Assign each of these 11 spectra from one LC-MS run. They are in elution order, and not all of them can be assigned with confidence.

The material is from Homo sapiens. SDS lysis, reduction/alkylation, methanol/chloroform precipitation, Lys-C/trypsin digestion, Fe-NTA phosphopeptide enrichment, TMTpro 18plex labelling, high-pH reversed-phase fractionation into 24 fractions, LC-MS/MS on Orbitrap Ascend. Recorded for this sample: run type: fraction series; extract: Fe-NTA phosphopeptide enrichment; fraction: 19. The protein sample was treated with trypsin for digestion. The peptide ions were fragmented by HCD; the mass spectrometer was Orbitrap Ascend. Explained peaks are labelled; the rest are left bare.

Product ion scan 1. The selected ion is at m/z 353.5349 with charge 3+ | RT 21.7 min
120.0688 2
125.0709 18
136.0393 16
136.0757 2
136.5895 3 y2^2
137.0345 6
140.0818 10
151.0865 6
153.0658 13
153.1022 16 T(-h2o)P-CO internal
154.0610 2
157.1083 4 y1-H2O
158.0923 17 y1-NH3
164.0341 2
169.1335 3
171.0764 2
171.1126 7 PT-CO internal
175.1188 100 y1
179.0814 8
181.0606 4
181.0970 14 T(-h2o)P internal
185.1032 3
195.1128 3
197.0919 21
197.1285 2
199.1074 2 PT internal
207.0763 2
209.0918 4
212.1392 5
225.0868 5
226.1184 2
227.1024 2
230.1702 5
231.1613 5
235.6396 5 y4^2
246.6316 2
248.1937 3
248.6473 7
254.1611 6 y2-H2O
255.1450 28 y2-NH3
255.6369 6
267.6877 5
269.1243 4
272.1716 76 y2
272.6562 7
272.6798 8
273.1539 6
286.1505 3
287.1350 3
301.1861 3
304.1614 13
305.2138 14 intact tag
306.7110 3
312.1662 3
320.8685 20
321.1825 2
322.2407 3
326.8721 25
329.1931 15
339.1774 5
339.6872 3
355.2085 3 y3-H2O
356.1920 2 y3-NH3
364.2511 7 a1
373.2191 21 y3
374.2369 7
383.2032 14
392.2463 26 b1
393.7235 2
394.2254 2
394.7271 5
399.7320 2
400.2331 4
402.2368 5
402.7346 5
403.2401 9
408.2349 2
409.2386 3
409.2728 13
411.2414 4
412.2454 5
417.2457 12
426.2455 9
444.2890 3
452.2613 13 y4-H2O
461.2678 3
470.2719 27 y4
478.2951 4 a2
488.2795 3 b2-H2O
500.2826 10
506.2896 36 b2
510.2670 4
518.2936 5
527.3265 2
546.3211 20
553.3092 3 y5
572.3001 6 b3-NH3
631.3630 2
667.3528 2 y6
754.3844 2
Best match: (tmtpro)-SNT(-h2o)PTPR
Match confidence: 90%
Also possible: none found
Modified residues: a TMTpro tag on the N-terminus and dehydration on T3 | Order not fixed by the main ion series: none

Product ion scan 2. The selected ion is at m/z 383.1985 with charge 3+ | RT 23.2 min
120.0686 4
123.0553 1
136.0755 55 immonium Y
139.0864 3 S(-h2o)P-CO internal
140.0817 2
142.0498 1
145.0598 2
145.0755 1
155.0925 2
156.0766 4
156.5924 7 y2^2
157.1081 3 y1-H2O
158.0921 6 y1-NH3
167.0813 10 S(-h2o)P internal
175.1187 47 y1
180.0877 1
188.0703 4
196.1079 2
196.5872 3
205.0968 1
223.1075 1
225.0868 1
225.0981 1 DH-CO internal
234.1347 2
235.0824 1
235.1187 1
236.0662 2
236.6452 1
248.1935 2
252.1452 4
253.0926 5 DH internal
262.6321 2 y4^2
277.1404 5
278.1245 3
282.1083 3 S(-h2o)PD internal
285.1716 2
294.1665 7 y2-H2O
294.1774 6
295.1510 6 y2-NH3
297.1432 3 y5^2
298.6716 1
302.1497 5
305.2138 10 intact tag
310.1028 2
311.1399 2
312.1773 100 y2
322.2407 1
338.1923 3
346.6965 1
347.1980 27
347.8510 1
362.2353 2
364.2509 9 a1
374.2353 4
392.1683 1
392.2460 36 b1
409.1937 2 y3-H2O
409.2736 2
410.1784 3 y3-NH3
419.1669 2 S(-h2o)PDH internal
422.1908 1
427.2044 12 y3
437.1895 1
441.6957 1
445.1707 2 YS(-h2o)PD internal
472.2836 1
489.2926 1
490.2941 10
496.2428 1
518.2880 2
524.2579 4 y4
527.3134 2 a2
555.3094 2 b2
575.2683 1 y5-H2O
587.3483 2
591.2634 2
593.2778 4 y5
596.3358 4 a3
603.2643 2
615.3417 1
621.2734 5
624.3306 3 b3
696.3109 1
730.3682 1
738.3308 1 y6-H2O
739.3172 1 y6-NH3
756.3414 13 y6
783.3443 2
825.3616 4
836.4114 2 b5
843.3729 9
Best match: (tmtpro)-SYS(-h2o)PDHR
Match confidence: 90%
Also possible: none found
Modified residues: a TMTpro tag on the N-terminus and dehydration on S3 | Order not fixed by the main ion series: none

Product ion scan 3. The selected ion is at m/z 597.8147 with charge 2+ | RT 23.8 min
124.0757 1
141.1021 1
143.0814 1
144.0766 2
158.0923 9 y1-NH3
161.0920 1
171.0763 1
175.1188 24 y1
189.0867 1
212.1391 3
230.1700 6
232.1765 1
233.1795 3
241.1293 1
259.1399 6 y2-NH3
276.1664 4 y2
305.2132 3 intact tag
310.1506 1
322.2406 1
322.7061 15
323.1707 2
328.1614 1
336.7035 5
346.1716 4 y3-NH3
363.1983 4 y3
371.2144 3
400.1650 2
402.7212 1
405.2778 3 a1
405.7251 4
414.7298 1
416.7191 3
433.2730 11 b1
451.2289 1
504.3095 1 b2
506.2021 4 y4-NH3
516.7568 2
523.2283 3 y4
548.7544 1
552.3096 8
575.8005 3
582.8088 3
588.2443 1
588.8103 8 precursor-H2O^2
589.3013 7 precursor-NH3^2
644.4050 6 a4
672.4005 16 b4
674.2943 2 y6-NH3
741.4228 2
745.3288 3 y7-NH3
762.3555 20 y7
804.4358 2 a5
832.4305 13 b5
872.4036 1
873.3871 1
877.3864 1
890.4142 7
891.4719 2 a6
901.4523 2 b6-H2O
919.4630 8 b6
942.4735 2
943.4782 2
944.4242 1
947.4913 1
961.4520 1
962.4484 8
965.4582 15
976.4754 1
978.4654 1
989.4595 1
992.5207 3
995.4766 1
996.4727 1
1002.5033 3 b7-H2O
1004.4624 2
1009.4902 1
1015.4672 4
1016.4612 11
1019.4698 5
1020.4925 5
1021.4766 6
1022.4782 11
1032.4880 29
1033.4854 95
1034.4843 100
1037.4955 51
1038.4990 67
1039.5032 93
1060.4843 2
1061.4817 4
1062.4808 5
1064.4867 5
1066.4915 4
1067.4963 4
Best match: (tmtpro)-QAS(-h2o)VC(cam)STR
Match confidence: 85%
Also possible: other (15%)
Modified residues: a TMTpro tag on the N-terminus, dehydration on S3 and carbamidomethylation on C5 | Order not fixed by the main ion series: S3-V4

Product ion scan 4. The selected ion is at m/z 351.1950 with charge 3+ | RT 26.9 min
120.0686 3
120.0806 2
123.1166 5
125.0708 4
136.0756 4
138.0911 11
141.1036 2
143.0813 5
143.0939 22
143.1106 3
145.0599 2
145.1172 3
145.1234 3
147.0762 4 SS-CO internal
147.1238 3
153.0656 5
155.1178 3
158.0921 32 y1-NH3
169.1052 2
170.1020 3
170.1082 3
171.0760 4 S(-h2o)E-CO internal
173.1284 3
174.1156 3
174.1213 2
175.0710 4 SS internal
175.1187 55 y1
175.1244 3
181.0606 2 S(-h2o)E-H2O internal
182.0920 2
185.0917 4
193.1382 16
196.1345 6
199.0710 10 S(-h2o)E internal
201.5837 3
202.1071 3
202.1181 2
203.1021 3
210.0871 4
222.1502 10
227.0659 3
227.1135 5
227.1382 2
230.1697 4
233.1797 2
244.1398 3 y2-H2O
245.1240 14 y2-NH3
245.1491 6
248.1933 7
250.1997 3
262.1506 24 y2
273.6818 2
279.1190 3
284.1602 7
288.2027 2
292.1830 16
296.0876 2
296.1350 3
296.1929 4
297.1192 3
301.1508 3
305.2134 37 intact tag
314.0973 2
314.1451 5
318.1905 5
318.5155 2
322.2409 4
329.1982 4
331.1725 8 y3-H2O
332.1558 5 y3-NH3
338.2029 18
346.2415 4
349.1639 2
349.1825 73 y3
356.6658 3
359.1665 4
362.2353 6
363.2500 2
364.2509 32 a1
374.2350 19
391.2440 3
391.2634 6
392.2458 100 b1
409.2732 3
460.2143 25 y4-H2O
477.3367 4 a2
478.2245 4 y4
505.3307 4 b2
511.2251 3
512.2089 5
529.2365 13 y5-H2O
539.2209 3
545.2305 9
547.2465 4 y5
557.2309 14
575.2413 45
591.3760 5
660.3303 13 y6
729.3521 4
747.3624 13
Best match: (tmtpro)-SIS(-h2o)ESSR
Match confidence: 90%
Also possible: none found
Modified residues: a TMTpro tag on the N-terminus and dehydration on S3 | Order not fixed by the main ion series: none

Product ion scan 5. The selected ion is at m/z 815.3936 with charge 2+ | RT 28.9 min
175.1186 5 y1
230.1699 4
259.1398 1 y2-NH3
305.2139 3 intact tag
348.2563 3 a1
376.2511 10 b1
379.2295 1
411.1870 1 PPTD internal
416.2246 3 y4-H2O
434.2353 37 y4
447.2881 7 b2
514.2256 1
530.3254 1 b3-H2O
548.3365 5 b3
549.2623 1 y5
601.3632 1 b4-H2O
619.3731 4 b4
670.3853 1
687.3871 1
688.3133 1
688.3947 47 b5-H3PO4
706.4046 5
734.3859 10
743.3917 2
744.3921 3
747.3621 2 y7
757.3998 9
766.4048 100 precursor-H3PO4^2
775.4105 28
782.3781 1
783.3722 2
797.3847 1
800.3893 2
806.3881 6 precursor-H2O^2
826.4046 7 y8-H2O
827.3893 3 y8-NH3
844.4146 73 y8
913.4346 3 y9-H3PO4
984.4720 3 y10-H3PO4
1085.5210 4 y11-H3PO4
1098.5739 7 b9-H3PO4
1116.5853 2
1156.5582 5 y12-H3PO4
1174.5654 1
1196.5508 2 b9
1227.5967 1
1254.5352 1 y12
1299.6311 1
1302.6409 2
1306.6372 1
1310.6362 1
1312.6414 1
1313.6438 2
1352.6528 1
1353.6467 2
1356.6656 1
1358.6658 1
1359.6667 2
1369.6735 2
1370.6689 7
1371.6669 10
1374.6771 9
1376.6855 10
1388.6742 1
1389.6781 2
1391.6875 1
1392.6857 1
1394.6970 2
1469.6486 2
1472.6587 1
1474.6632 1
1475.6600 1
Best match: (tmtpro)-AATAS(ph)PPTDGTTR
Match confidence: 99%
Also possible: none found
Modified residues: a TMTpro tag on the N-terminus and phosphorylation on S5 | Order not fixed by the main ion series: P7-T8, G10-T12

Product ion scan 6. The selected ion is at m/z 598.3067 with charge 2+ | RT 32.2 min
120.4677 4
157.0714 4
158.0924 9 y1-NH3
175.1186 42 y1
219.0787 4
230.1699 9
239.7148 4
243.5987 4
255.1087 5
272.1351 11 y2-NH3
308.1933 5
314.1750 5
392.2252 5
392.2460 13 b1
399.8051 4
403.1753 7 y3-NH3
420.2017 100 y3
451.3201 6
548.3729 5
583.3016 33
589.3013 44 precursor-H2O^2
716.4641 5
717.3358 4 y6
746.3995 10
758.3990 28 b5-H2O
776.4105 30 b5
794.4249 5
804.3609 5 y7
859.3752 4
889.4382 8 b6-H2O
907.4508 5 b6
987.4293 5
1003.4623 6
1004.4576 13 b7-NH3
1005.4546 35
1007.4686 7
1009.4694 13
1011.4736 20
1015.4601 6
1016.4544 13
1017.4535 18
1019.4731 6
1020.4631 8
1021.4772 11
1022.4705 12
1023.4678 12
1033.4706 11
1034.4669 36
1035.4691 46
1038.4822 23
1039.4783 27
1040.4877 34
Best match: (tmtpro)-SSS(-h2o)LDMNR
Match confidence: 70%
Also possible: (tmtpro)-SS(-h2o)SLDMNR (10%); (tmtpro)-SSSLD(-h2o)MNR (5%)
Localization is not certain.

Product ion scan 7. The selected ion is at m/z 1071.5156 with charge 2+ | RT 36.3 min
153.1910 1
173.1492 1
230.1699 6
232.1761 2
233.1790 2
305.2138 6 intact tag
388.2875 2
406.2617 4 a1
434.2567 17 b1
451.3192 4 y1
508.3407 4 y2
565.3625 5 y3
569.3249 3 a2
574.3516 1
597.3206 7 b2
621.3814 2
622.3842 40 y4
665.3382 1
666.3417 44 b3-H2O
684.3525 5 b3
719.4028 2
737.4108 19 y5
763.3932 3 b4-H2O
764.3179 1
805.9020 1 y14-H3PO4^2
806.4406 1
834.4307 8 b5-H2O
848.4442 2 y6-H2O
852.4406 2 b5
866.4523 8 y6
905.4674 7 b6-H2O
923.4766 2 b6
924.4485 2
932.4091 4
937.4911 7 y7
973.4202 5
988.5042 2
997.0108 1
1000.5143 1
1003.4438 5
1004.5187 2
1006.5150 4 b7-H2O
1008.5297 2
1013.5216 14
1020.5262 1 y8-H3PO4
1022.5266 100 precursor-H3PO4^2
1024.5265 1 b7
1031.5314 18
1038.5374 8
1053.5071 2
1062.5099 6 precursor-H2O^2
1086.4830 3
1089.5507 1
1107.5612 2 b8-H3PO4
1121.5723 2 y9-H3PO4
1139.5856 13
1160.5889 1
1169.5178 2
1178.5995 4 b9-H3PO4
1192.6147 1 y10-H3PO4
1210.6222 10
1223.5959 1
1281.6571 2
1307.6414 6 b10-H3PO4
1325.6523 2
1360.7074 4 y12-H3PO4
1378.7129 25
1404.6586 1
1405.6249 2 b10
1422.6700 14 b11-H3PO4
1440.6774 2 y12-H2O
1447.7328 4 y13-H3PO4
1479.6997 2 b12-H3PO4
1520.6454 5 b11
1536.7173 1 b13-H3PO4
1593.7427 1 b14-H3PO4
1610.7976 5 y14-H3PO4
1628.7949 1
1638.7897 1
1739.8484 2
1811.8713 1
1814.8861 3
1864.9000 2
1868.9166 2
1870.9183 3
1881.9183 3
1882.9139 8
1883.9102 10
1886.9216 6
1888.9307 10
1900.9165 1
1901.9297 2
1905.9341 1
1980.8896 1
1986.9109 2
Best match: (tmtpro)-EYSPAATT(ph)AEN(deam)GGGK(tmtpro)
Match confidence: 90%
Also possible: none found
Modified residues: a TMTpro tag on the N-terminus, phosphorylation on T8, deamidation on N11 and a TMTpro tag on K15 | Order not fixed by the main ion series: P4-A5

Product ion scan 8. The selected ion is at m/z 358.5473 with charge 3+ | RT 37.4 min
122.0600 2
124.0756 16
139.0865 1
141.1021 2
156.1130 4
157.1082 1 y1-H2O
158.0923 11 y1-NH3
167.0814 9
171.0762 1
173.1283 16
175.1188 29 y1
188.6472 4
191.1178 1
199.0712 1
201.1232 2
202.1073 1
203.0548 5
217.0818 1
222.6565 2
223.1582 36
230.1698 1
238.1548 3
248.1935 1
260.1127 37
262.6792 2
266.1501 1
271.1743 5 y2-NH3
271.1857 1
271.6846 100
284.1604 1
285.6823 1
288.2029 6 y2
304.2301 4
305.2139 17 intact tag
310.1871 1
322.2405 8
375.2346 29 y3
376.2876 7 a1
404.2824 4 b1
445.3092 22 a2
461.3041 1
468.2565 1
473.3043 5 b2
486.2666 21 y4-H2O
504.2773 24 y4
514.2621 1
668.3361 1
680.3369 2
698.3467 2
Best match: (tmtpro)-VS(-h2o)PESIR
Match confidence: 85%
Also possible: other (15%)
Modified residues: a TMTpro tag on the N-terminus and dehydration on S2 | Order not fixed by the main ion series: none

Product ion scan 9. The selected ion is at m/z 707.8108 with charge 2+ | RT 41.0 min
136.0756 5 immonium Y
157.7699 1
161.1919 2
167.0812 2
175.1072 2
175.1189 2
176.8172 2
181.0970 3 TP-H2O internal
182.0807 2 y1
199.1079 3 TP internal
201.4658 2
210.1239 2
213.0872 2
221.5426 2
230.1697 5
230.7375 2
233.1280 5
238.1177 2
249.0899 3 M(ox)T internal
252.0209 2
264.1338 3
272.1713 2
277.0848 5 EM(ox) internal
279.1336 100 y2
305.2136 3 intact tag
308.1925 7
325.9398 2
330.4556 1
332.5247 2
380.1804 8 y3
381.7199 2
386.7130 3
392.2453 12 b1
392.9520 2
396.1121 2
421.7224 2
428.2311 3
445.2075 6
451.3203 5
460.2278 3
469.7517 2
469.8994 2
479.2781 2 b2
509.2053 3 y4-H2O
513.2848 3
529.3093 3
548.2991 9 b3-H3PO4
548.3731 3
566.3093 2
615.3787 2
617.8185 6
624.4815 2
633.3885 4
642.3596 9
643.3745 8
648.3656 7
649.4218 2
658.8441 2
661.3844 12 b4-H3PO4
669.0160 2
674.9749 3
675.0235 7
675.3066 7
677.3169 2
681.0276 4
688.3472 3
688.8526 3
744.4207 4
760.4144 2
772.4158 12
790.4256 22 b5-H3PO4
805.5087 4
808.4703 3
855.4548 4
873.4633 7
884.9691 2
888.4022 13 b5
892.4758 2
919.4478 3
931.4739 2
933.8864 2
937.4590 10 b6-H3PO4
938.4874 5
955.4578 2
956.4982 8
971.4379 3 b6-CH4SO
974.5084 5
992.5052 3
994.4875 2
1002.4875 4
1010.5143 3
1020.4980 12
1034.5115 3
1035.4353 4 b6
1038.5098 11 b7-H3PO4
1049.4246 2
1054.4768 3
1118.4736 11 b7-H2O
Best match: (tmtpro)-SSS(ph)LEM(ox)TPY
Match confidence: 98%
Also possible: none found
Modified residues: a TMTpro tag on the N-terminus, phosphorylation on S3 and oxidation on M6 | Order not fixed by the main ion series: S3-E5

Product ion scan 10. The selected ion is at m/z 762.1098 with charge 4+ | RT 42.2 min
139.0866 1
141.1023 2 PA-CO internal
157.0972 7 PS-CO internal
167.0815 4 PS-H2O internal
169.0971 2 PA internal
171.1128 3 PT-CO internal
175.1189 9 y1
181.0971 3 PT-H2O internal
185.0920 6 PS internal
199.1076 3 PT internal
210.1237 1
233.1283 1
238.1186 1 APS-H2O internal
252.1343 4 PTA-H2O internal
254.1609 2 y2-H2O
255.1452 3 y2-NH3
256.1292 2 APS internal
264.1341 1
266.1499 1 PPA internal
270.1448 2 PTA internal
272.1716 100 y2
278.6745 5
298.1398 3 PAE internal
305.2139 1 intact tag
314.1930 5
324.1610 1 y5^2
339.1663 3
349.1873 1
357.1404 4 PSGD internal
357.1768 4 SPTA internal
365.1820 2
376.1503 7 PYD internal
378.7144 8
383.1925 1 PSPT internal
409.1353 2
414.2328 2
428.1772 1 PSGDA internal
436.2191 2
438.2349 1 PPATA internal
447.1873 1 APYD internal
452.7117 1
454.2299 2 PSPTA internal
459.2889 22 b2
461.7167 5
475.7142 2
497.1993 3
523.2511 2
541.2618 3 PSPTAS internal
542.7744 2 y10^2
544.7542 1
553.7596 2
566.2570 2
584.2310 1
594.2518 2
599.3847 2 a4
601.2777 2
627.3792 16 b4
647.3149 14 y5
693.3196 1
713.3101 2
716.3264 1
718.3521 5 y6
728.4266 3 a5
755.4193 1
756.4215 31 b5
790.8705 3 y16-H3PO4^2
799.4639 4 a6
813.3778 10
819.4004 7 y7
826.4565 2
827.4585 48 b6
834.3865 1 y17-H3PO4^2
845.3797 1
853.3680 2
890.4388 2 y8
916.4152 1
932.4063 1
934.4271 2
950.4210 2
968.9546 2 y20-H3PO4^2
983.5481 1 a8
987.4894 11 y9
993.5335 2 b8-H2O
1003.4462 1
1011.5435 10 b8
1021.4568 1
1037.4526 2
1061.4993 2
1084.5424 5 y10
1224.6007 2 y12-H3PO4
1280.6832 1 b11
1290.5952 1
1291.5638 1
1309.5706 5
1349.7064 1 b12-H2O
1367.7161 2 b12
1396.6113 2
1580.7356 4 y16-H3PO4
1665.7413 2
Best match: (tmtpro)-PGPAEAPSPTASPSGDAS(ph)PPATAPYDPR
Match confidence: 90%
Also possible: (tmtpro)-PGPAEAPSPTASPS(ph)GDASPPATAPYDPR (5%)
Localization is not certain.
Modified residues: a TMTpro tag on the N-terminus and phosphorylation on S18 | Order not fixed by the main ion series: P1-G2, P3-A4, P7-S8, P9-A11, P13-S18, P24-D26

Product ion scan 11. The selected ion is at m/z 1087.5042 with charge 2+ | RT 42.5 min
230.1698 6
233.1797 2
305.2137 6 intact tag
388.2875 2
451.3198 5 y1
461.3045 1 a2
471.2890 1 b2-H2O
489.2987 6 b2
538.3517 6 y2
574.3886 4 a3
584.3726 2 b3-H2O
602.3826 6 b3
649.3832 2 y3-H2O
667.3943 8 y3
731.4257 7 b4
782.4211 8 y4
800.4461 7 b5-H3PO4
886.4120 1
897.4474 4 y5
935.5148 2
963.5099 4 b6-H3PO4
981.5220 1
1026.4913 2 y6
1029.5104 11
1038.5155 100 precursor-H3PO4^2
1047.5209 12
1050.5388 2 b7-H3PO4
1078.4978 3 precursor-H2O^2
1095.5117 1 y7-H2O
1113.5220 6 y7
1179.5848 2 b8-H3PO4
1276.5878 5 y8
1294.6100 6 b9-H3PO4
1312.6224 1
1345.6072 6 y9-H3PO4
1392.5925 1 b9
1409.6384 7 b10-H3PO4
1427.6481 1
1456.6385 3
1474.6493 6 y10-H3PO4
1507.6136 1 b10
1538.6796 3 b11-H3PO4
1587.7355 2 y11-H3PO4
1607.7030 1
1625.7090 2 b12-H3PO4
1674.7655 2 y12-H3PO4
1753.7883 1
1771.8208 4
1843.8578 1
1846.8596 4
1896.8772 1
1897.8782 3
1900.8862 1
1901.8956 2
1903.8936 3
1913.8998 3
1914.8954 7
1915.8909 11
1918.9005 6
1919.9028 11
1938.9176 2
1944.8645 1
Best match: (tmtpro)-PSIES(ph)YSEDDESK(tmtpro)
Match confidence: 98%
Also possible: none found
Modified residues: a TMTpro tag on the N-terminus, phosphorylation on S5 and a TMTpro tag on K13 | Order not fixed by the main ion series: P1-S2